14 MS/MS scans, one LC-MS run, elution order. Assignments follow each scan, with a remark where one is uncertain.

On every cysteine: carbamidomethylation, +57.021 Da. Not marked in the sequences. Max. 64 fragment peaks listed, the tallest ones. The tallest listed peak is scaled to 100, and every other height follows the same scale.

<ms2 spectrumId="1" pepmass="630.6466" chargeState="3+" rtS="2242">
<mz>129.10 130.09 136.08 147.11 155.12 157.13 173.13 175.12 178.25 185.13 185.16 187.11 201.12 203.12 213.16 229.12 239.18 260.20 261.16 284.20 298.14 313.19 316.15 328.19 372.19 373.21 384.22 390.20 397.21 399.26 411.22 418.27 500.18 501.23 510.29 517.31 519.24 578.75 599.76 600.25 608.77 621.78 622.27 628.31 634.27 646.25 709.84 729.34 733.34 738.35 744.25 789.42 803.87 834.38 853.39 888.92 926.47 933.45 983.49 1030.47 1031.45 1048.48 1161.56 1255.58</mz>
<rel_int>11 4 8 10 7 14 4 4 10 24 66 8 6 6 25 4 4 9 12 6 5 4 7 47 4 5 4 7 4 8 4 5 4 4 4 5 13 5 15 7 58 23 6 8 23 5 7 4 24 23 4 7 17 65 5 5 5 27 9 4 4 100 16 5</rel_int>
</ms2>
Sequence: IAVMGYGSQGHSQAQN[Deamidated]LK - 0.60; IAVMGYGSQGHSQAQ[Deamidated]NLK - 0.15; IAVMGYGSQGHSQ[Deamidated]AQNLK - 0.15
Precursor neutral mass: 1888.918 Da
Assigned peaks (best match):
147.11: y1
260.20: y2
789.42: y7
926.47: y8
983.49: y9
1255.58: y12
628.31: y12^2+
709.84: y13^2+
738.35: y14^2+
803.87: y15^2+
853.39: y16^2+
888.92: y17^2+
185.13: b2
284.20: b3
129.10: y1-18
130.09: y1-17
729.34: y14-18^2+
157.13: a2
136.08: immonium Y

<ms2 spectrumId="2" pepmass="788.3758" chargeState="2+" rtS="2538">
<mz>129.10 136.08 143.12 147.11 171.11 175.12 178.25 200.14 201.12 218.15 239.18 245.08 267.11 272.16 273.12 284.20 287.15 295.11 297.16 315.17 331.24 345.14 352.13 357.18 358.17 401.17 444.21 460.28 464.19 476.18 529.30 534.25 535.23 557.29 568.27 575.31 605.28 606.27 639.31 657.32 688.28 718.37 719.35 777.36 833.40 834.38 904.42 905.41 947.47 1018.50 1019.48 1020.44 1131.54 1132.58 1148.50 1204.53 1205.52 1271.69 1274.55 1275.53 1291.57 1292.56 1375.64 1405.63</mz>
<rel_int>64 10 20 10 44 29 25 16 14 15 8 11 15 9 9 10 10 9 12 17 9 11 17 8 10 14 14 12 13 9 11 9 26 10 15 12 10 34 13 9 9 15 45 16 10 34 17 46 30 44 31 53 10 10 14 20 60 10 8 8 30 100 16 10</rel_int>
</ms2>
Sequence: VAISGQDADLAACQ[Deamidated]R - 0.99
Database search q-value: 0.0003 | Precursor neutral mass: 1574.737 Da
Assigned peaks:
175.12: y1
464.19: y3
535.23: y4
606.27: y5
719.35: y6
834.38: y7
905.41: y8
1020.44: y9
1148.50: y10
1205.52: y11
1292.56: y12
1405.63: y13
171.11: b2
284.20: b3
444.21: y8-18^2+
1274.55: y12-18
1275.53: y12-17
143.12: a2
201.12: int(IS)
272.16: int(AIS)
273.12: int(SGQ)

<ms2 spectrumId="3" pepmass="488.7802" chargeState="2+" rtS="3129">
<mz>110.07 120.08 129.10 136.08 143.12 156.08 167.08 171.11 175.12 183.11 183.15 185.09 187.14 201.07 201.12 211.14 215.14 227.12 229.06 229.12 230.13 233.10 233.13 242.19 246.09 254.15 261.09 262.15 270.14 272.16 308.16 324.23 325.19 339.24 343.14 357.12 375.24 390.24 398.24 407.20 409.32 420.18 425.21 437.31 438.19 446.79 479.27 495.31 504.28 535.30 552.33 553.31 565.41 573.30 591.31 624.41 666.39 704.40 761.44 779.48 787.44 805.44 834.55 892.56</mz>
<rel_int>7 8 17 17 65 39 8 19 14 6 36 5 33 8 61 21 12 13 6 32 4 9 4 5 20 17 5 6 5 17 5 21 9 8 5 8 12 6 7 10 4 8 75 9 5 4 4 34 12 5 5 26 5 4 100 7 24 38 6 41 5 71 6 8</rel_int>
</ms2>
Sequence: GITLSELSR isolated at M+1 - 0.99
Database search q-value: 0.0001 | Precursor neutral mass: 975.546 Da (M+1 peak)
Assigned peaks:
175.12: y1
262.15: y2
375.24: y3
504.28: y4
591.31: y5
704.40: y6
805.44: y7
171.11: b2
272.16: b3
573.30: y5-18
787.44: y7-18
254.15: b3-18
143.12: a2
479.27: precursor-18^2+

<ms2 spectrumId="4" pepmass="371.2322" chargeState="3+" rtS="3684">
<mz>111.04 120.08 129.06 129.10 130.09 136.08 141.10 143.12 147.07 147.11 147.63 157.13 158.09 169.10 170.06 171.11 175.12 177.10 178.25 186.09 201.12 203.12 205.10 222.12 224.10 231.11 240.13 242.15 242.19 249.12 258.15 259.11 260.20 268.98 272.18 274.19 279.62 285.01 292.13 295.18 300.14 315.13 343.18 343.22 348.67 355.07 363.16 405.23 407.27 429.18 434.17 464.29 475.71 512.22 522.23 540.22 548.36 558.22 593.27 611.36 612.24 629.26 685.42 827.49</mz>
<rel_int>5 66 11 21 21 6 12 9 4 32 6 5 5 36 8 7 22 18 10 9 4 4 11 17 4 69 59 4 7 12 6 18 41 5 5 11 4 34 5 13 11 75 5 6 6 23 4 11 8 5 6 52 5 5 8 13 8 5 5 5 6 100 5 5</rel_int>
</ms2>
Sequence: LAVAAHLLFR isolated at M+1 - 0.55
Precursor neutral mass: 1110.675 Da (M+1 peak)
Assigned peaks:
175.12: y1
548.36: y4
685.42: y5
827.49: y7
158.09: y1-17
157.13: a2
120.08: immonium F

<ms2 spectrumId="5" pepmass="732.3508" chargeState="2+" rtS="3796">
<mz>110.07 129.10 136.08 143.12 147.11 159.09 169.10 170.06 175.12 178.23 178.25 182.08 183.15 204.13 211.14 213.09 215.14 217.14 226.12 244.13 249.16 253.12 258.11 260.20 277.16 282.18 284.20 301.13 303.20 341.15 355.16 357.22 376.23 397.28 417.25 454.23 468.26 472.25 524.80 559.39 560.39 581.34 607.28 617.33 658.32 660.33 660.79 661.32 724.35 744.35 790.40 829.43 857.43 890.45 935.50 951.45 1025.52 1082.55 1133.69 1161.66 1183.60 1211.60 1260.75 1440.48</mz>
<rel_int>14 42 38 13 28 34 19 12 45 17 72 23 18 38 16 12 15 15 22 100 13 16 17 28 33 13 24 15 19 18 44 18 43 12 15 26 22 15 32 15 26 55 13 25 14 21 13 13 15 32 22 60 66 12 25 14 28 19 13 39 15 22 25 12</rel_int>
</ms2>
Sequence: RPGDFGNLPAGEAY - 0.80
Precursor neutral mass: 1462.687 Da
Assigned peaks:
182.08: y1
253.12: y2
607.28: y6
744.35: b7
857.43: b8
1025.52: b10
1082.55: b11
1211.60: b12
1183.60: a12
136.08: immonium Y

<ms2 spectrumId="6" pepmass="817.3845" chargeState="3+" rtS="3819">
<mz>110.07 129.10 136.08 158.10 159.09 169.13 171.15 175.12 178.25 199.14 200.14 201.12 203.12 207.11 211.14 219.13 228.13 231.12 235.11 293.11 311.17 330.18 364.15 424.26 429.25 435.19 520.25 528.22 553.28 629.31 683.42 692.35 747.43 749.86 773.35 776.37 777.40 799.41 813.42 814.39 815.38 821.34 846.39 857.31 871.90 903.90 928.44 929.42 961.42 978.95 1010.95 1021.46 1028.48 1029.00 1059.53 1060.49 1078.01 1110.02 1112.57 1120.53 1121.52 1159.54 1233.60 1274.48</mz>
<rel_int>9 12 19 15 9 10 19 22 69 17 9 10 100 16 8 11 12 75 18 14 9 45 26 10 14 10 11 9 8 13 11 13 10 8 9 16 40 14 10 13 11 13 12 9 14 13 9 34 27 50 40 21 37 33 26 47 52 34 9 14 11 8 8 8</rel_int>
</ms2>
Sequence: MVVVVDDEDRENEGDLVM[Oxidation]AAAR isolated at M+1 - 0.90
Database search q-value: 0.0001 | Precursor neutral mass: 2449.132 Da (M+1 peak)
Assigned peaks:
175.12: y1
747.43: y7
846.39: y15^2+
903.90: y16^2+
961.42: y17^2+
1010.95: y18^2+
1060.49: y19^2+
1110.02: y20^2+
1159.54: y21^2+
231.12: b2
330.18: b3
429.25: b4
683.42: y7-64
773.35: y14-17^2+
814.39: y15-64^2+
871.90: y16-64^2+
929.42: y17-64^2+
978.95: y18-64^2+
1028.48: y19-64^2+
1078.01: y20-64^2+
203.12: a2

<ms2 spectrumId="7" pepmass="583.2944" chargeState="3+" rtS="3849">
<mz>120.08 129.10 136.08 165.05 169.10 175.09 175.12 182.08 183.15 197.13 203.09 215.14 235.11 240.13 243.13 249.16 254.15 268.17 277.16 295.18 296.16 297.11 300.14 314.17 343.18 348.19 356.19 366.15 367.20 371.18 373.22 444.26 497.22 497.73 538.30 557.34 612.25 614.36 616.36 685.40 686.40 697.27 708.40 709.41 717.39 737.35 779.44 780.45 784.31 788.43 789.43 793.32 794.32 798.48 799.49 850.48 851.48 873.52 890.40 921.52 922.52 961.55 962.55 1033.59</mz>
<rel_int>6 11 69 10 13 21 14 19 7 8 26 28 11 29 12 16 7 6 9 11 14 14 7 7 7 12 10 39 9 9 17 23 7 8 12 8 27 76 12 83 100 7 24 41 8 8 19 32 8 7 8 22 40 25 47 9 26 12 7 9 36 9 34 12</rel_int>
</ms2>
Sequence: VTTNSALAVAEWQDNK isolated at M+1 - 0.60
Precursor neutral mass: 1746.861 Da (M+1 peak)
Assigned peaks:
890.40: y7
129.10: y1-18

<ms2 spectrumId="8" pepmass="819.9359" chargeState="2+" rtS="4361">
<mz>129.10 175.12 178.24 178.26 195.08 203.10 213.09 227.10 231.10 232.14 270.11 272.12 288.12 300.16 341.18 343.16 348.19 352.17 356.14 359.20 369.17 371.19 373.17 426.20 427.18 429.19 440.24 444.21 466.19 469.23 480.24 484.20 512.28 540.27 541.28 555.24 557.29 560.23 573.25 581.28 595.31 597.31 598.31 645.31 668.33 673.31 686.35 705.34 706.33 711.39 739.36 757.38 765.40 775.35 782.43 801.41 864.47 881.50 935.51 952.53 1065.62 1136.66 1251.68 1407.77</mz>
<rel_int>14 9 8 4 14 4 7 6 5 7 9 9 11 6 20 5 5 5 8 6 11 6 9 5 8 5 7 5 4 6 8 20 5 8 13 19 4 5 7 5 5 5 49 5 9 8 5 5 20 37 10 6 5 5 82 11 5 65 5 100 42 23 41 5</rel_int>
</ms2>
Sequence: ETGVDALAVAIGTAHGR isolated at M+1 - 0.99
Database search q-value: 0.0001 | Precursor neutral mass: 1637.857 Da (M+1 peak)
Assigned peaks:
175.12: y1
232.14: y2
440.24: y4
598.31: y6
711.39: y7
782.43: y8
881.50: y9
952.53: y10
1065.62: y11
1136.66: y12
1251.68: y13
1407.77: y15
231.10: b2
288.12: b3
573.25: b6
757.38: b8
352.17: y3-17
581.28: y6-17
765.40: y8-17
864.47: y9-17
935.51: y10-17
213.09: b2-18
270.11: b3-18
484.20: b5-18
555.24: b6-18
668.33: b7-18
739.36: b8-18
203.10: a2
272.12: int(GVD)
300.16: int(DAL)
371.19: int(DALA)
373.17: int(TGVD)

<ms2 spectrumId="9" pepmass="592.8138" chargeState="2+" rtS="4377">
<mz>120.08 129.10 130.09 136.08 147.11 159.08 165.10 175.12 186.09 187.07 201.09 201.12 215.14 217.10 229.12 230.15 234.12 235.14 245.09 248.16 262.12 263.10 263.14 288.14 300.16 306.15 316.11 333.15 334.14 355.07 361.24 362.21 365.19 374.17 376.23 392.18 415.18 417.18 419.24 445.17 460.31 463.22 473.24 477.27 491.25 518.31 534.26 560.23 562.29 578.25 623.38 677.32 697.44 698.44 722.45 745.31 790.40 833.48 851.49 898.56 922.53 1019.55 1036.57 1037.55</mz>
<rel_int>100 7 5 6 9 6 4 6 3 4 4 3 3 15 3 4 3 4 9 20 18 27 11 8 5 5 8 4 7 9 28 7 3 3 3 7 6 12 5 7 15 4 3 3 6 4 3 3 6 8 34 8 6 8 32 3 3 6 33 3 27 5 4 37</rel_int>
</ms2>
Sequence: FN[Deamidated]AEVYVLTK - 0.95
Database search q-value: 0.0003 | Precursor neutral mass: 1183.613 Da
Assigned peaks:
147.11: y1
248.16: y2
361.24: y3
460.31: y4
623.38: y5
722.45: y6
851.49: y7
922.53: y8
1037.55: y9
263.10: b2
334.14: b3
129.10: y1-18
130.09: y1-17
230.15: y2-18
833.48: y7-18
1019.55: y9-18
245.09: b2-18
445.17: b4-18
306.15: a3
159.08: int(N[Deamidated]A-28)
187.07: int(N[Deamidated]A)
201.09: int(AE)
201.12: int(EV-28)
215.14: int(LT)
229.12: int(EV)
235.14: int(VY-28)
263.14: int(VY)
300.16: int(AEV)
316.11: int(N[Deamidated]AE)
362.21: int(VYV)
374.17: int(EVY-18)
376.23: int(YVL)
392.18: int(EVY)
415.18: int(N[Deamidated]AEV)
463.22: int(AEVY)
477.27: int(YVLT)
491.25: int(EVYV)
120.08: immonium F
136.08: immonium Y

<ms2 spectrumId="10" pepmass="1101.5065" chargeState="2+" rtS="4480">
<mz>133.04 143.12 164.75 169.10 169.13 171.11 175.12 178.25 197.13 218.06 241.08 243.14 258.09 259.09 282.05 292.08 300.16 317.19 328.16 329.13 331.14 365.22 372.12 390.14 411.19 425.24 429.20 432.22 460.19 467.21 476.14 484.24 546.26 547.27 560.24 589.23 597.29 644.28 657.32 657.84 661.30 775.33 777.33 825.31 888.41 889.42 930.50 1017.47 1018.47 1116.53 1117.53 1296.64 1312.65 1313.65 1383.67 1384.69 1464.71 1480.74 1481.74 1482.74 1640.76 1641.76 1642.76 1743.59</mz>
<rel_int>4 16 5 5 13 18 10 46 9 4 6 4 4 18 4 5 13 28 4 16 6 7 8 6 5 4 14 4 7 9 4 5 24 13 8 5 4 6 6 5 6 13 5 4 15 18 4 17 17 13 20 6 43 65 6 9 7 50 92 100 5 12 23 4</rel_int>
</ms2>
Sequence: GLEEMCPAPVVEINDNDAAR isolated at M+2 - 0.99
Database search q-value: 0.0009 | Precursor neutral mass: 2200.998 Da (M+2 peak)
Assigned peaks:
175.12: y1
317.19: y3
432.22: y4
546.26: y5
661.30: y6
775.33: y7
888.41: y8
1017.47: y9
1116.53: y10
1312.65: y12
1383.67: y13
1480.74: y14
1640.76: y15
171.11: b2
300.16: b3
429.20: b4
560.24: b5
644.28: y6-17
411.19: b4-18
143.12: a2
329.13: int(CPA)
365.22: int(PAPV)
425.24: int(PVVE)
133.04: immonium C(cam)
1018.47: y9 13C
1313.65: y12 13C
1481.74: y14 13C
1482.74: y14 13C2
1641.76: y15 13C
1642.76: y15 13C2

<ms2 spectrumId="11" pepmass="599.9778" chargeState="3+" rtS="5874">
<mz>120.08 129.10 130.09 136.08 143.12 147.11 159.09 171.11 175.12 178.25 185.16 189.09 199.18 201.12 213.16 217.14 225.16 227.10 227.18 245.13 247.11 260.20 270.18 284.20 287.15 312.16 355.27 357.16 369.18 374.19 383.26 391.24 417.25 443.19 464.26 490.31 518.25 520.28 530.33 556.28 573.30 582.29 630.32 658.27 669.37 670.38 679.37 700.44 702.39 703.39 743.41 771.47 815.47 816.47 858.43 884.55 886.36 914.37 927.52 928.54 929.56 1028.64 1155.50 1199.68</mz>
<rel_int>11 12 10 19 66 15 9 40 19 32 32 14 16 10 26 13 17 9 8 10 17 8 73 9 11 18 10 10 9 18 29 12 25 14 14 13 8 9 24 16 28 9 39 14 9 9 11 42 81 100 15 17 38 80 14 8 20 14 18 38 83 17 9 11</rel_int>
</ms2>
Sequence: DTTSGHWELAGLILER - 0.90
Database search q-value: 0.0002 | Precursor neutral mass: 1796.912 Da
Assigned peaks:
175.12: y1
417.25: y3
530.33: y4
700.44: y6
771.47: y7
884.55: y8
1199.68: y10
914.37: b8
1155.50: b11
189.09: a2
886.36: a8
159.09: immonium W

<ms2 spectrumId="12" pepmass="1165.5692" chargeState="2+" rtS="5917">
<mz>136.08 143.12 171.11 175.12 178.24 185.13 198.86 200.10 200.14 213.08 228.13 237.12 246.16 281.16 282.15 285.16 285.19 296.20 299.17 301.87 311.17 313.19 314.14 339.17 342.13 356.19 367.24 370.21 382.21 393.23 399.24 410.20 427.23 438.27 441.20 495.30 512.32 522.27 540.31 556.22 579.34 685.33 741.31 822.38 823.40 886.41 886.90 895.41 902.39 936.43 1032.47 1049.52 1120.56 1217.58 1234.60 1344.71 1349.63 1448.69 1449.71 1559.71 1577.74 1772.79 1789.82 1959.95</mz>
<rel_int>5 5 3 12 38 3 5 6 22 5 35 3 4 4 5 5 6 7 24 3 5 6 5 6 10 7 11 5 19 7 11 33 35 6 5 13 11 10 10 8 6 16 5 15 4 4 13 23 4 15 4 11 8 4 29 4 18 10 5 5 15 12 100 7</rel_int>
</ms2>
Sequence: NLAAGIPDEVDNALNHYEFAR isolated at M+1 - 0.99
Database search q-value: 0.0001 | Precursor neutral mass: 2329.124 Da (M+1 peak)
Assigned peaks:
175.12: y1
246.16: y2
393.23: y3
522.27: y4
685.33: y5
822.38: y6
936.43: y7
1049.52: y8
1120.56: y9
1234.60: y10
1349.63: y11
1448.69: y12
1577.74: y13
1789.82: y15
895.41: y15^2+
1959.95: y17
228.13: b2
299.17: b3
370.21: b4
427.23: b5
540.31: b6
1217.58: y10-17
1559.71: y13-18
1772.79: y15-17
886.41: y15-18^2+
886.90: y15-17^2+
281.16: b3-18
282.15: b3-17
410.20: b5-17
200.14: a2
399.24: a5
512.32: a6
185.13: int(LA)
200.10: int(AAG)
313.19: int(LAAG)
342.13: int(PDE)
556.22: int(PDEVD)
136.08: immonium Y

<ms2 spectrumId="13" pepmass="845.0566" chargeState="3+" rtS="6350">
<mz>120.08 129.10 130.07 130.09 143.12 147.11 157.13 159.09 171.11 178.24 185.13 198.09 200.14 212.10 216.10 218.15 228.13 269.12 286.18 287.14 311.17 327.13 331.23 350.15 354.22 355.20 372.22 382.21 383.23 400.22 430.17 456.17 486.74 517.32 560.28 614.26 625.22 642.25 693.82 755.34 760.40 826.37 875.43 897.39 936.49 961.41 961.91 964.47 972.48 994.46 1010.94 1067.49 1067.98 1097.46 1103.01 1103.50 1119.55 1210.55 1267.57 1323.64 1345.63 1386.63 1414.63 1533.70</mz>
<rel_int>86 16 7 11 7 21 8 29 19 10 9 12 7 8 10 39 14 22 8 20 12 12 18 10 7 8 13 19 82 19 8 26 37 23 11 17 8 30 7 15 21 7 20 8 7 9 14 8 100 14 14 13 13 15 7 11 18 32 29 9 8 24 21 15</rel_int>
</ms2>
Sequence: IGGTALVENSMDGFFPDNEWIAK + a sodium ion in place of a proton (+21.982 Da) (site open) - 0.90
Precursor neutral mass: 2532.148 Da
Assigned peaks:
147.11: y1
218.15: y2
331.23: y3
517.32: y4
760.40: y6
875.43: y7
972.48: y8
486.74: y8^2+
1119.55: y9
560.28: y9^2+
1323.64: y11
961.41: y16^2+
1010.94: y17^2+
1067.49: y18^2+
1103.01: y19^2+
171.11: b2
228.13: b3
400.22: b5
964.47: b10
1210.55: b12
1267.57: b13
1414.63: b14
129.10: y1-18
130.09: y1-17
311.17: b4-18
382.21: b5-18
143.12: a2
200.14: a3
372.22: a5
1386.63: a14
157.13: int(AL-28)
185.13: int(AL)
198.09: int(GGT-18)
216.10: int(GGT)
286.18: int(TAL)
287.14: int(GGTA)
327.13: int(PDN)
430.17: int(NEW)
456.17: int(PDNE)
642.25: int(PDNEW)
755.34: int(PDNEWI)
120.08: immonium F
159.09: immonium W
961.91: y16^2+ 13C
1103.50: y19^2+ 13C

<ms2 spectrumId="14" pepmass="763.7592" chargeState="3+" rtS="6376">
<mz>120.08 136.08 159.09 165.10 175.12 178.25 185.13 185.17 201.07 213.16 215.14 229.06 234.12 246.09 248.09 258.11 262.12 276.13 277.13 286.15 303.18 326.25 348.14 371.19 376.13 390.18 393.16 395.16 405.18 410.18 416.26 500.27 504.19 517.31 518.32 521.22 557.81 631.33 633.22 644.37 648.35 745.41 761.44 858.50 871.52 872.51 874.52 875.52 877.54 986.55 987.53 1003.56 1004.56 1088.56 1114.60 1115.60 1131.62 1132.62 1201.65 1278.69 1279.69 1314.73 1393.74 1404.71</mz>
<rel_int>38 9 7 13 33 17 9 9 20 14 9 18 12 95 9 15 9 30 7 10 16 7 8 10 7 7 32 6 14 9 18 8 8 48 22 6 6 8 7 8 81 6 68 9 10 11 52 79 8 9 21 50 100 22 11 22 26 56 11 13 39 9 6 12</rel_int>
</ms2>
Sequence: LALYLTALAENQEELVQEIK isolated at M+1 - 0.50
Precursor neutral mass: 2288.256 Da (M+1 peak)
Assigned peaks:
858.50: y7
987.53: y8
1115.60: y9
185.13: b2
500.27: y4-17
136.08: immonium Y

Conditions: The sample originates from Moorella thermoacetica ATCC 39073. Sample conditions: strain: ATCC 39073. Protease for the digest: trypsin. Instrument used: Orbitrap Fusion Lumos. Fragmentation used: HCD.